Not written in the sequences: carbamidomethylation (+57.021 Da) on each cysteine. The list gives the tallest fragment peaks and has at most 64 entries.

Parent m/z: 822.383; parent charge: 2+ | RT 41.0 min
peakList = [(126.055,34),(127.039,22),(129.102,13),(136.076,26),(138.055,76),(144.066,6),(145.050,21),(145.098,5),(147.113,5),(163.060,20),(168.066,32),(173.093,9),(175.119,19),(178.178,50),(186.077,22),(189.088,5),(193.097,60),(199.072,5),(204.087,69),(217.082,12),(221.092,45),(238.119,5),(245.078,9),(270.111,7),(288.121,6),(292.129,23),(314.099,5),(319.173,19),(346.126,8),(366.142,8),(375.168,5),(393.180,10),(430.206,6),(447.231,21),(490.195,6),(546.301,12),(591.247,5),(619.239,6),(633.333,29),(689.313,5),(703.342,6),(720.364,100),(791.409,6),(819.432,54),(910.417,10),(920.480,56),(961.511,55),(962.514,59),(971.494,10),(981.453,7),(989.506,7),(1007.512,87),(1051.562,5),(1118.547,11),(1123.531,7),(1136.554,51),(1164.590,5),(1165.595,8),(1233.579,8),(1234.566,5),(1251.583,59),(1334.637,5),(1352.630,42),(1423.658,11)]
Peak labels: {"175.119": "y1", "319.173": "y3", "447.231": "y4", "546.301": "y5", "633.333": "y6", "720.364": "y7", "819.432": "y8", "920.480": "y9", "1007.512": "y10", "1136.554": "y11", "1251.583": "y12", "1352.630": "y13", "1423.658": "y14", "221.092": "b2", "292.129": "b3", "393.180": "b4", "430.206": "y4-NH3", "703.342": "y7-NH3", "989.506": "y10-H2O", "1118.547": "y11-H2O", "1233.579": "y12-H2O", "1234.566": "y12-NH3", "375.168": "b4-H2O", "490.195": "b5-H2O", "619.239": "b6-H2O", "193.097": "a2", "145.098": "internal-AT-CO", "173.093": "internal-AT", "189.088": "internal-ST", "199.072": "internal-TD-H2O", "217.082": "internal-TD", "245.078": "internal-DE", "270.111": "internal-ATD-H2O", "288.121": "internal-ATD", "346.126": "internal-TDE", "136.076": "Imm-Y"}
Best match: GYATDESTVSSVQGSR (very strong)
Theoretical neutral mass: 1642.7435 Da; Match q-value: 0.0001

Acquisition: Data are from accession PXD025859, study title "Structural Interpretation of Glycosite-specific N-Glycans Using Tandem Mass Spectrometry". The sample: organism: Mus musculus; material: brain; treatment: hexosaminidase. Digestion of the proteins employed trypsin. Fragmentation: HCD; instrument: Orbitrap Fusion Lumos.